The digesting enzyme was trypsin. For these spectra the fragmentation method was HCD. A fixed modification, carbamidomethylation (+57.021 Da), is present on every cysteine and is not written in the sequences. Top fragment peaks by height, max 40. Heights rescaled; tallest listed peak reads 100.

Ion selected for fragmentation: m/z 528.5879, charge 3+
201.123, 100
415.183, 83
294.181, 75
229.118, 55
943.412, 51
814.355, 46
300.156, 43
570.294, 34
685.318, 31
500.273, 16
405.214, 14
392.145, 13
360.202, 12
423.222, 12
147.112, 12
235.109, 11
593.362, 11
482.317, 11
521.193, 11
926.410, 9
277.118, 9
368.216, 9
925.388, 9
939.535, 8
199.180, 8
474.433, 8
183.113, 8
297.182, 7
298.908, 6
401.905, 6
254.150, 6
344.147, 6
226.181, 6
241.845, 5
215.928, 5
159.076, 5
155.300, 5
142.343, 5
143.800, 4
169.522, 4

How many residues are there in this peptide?
13 residues long.

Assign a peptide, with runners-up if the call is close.
1. DLADLIEEDFEFK - 99%

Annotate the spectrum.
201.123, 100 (a2)
415.183, 83 (b4)
294.181, 75 (y2)
229.118, 55 (b2)
943.412, 51 (y7)
814.355, 46 (y6)
300.156, 43 (b3)
570.294, 34 (y4)
685.318, 31 (y5)
500.273, 16 (?)
405.214, 14 (y3-H2O)
392.145, 13 (int. EDF)
360.202, 12 (?)
423.222, 12 (y3)
147.112, 12 (y1)
235.109, 11 (?)
593.362, 11 (?)
482.317, 11 (?)
521.193, 11 (?)
926.410, 9 (?)
277.118, 9 (int. FE)
368.216, 9 (?)
925.388, 9 (y7-H2O)
939.535, 8 (?)
199.180, 8 (?)
474.433, 8 (?)
183.113, 8 (?)
297.182, 7 (?)
298.908, 6 (?)
401.905, 6 (?)
254.150, 6 (?)
344.147, 6 (?)
226.181, 6 (?)
241.845, 5 (?)
215.928, 5 (?)
159.076, 5 (?)
155.300, 5 (?)
142.343, 5 (?)
143.800, 4 (?)
169.522, 4 (?)

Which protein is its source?
Protein-arginine deiminase C-terminal domain-containing protein (Bd1936, Q6MLS0, Bdellovibrio bacteriovorus), residues 416 to 428.

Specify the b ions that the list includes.
b2, b3 and b4.